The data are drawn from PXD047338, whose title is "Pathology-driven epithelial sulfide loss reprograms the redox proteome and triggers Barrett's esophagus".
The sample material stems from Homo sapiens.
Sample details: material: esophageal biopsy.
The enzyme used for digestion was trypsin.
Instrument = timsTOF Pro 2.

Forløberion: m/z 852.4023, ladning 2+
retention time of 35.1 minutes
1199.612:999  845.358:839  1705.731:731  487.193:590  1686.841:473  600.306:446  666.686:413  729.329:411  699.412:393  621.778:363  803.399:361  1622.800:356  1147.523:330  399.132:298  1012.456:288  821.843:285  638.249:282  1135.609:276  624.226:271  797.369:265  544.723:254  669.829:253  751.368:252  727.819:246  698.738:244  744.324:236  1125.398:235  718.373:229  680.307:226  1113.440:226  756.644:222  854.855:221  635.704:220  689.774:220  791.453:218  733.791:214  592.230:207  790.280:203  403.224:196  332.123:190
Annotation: y4+ (403.224), y12+ (1199.612), y12++ (600.306), b9+ (744.324), y12-CH4SO+ (1135.609), b6-H2O+ (487.193)
Peptide call: GM(+15.99)GTAAPAAM(+15.99)DPVVGQAK (60%)
Observed mass: 1702.790 Da